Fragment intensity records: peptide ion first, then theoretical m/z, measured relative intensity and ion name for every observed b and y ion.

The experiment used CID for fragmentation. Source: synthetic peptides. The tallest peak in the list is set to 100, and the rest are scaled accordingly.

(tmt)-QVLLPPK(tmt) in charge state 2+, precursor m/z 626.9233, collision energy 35
358.229 11.00 = b1
376.276 25.00 = y1
457.297 14.00 = b2
473.328 6.00 = y2
570.381 100.00 = y3
683.465 77.98 = y4
780.518 1.00 = b5
796.549 8.00 = y5
895.618 7.00 = y6

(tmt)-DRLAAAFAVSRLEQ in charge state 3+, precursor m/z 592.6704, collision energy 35
251.153 23.08 = b2^2+
273.156 5.77 = y4^2+
307.695 5.77 = b3^2+
343.213 21.15 = b4^2+
345.197 21.15 = b1
378.732 9.61 = b5^2+
414.250 55.77 = b6^2+
475.259 3.85 = y8^2+
487.785 48.08 = b7^2+
501.298 26.92 = b2
510.777 9.61 = y9^2+
523.303 78.83 = b8^2+
546.296 3.85 = y10^2+
572.837 44.23 = b9^2+
581.814 5.77 = y11^2+
614.382 5.77 = b3
616.353 30.77 = b10^2+
632.336 63.47 = y5
685.419 65.40 = b4
694.404 9.61 = b11^2+
716.407 48.08 = y13^2+
731.405 78.83 = y6
750.946 5.77 = b12^2+
756.457 13.46 = b5
802.442 100.00 = y7
815.467 30.77 = b13^2+
827.494 26.92 = b6
949.510 34.62 = y8
974.562 11.54 = b7
1020.547 15.39 = y9
1045.599 13.46 = b8
1091.584 7.69 = y10
1144.668 3.85 = b9
1162.621 5.77 = y11
1275.706 5.77 = y12

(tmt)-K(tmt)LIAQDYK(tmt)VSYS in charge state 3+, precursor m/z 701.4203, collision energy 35
294.218 9.47 = b1^2+
350.760 21.04 = b2^2+
406.739 2.11 = y5^2+
407.302 30.52 = b3^2+
442.820 13.68 = b4^2+
506.850 19.99 = b5^2+
545.785 1.05 = y7^2+
564.363 100.00 = b6^2+
587.428 6.31 = b1
645.332 5.26 = y9^2+
645.895 12.63 = b7^2+
812.472 7.37 = y5
813.596 8.42 = b3
824.524 13.68 = b8^2+
874.058 7.37 = b9^2+
884.633 6.31 = b4
917.574 6.31 = b10^2+
975.535 28.42 = y6
1012.692 1.05 = b5
1090.562 9.47 = y7
1127.719 3.16 = b6
1218.620 3.16 = y8
1289.657 9.47 = y9
1290.782 6.31 = b7
1402.742 2.11 = y10
1515.826 1.05 = y11

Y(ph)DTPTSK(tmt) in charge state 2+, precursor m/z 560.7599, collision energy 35
331.208 64.01 = y4^2+
359.064 18.99 = b2
376.276 25.00 = y1
381.732 37.99 = y5^2+
439.245 1.00 = y6^2+
460.112 56.01 = b3
463.308 23.00 = y2
564.355 3.00 = y3
658.212 6.00 = b5
661.408 100.00 = y4
745.244 5.00 = b6
762.456 3.00 = y5
877.483 1.00 = y6

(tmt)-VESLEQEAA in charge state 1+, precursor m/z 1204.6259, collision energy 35
458.281 52.10 = b2
545.313 52.10 = b3
658.397 54.15 = b4
660.320 4.17 = y6
787.440 100.00 = b5
915.498 70.85 = b6
1044.541 77.10 = b7
1115.578 39.58 = b8

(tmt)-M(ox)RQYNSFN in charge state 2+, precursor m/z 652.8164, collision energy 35
469.739 3.23 = b5^2+
481.204 6.45 = y4
513.255 9.68 = b6^2+
586.790 22.58 = b7^2+
644.267 100.00 = y5

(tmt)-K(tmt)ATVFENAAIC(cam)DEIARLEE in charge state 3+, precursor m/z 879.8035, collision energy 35
294.218 1.64 = b1^2+
329.736 1.64 = b2^2+
380.260 11.48 = b3^2+
429.794 16.39 = b4^2+
503.328 13.12 = b5^2+
546.288 13.12 = y4
567.758 31.14 = y9^2+
587.428 4.92 = b1
617.325 22.96 = y5
624.871 59.05 = b7^2+
658.465 1.64 = b2
660.390 83.59 = b8^2+
695.908 100.00 = b9^2+
730.409 18.03 = y6
752.359 60.69 = y13^2+
759.513 3.28 = b3
816.880 1.64 = y14^2+
832.466 16.39 = b11^2+
858.581 8.20 = b4
859.452 27.88 = y7
890.415 27.88 = y15^2+
954.500 29.52 = b13^2+
974.479 21.32 = y8
1005.650 6.56 = b5
1011.043 18.03 = b14^2+
1046.561 19.68 = b15^2+
1124.612 19.68 = b16^2+
1134.692 75.42 = b6
1181.154 19.68 = b17^2+
1245.675 8.20 = b18^2+
1247.594 37.71 = y10
1248.735 27.88 = b7
1318.631 26.24 = y11
1319.772 21.32 = b8
1389.668 8.20 = y12
1390.809 11.48 = b9
1503.894 8.20 = b10
1632.753 1.64 = y14
1779.822 3.28 = y15

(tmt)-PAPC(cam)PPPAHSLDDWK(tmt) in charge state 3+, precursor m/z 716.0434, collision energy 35
376.276 39.50 = y1
398.260 30.86 = b2
453.250 3.70 = y5^2+
495.313 2.47 = b3
562.355 97.51 = y2
565.296 59.28 = y7^2+
577.803 61.72 = b9^2+
621.319 61.72 = b10^2+
649.341 9.88 = y9^2+
655.344 100.00 = b4
677.382 54.30 = y3
697.867 7.41 = y10^2+
735.374 44.43 = b12^2+
746.393 75.29 = y11^2+
752.396 4.94 = b5
792.409 85.21 = y4
826.409 1.23 = y12^2+
849.449 2.47 = b6
874.935 14.82 = y13^2+
885.927 7.41 = b14^2+
905.493 37.04 = y5
910.454 2.47 = y14^2+
992.525 55.57 = y6
1017.539 50.63 = b8
1129.584 12.35 = y7
1200.621 4.94 = y8
1297.674 8.64 = y9
1394.727 2.47 = y10

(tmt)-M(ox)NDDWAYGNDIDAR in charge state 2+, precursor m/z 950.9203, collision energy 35
474.267 22.22 = y4
606.275 22.22 = b3
721.302 44.43 = b4
760.358 11.11 = y7
907.382 11.11 = b5
923.422 11.11 = y8
978.419 11.11 = b6
1180.538 100.00 = y10
1295.565 44.43 = y11
1427.573 22.22 = b10
1655.685 44.43 = b12

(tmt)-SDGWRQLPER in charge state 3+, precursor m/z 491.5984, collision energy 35
175.119 8.00 = y1
399.733 1.00 = y6^2+
401.214 8.00 = y3
416.219 8.00 = b5^2+
432.229 41.99 = b2
480.248 5.00 = b6^2+
514.298 4.00 = y4
521.283 100.00 = y8^2+
536.790 13.00 = b7^2+
585.317 2.00 = b8^2+
642.357 7.00 = y5
649.838 32.01 = b9^2+
675.330 3.00 = b4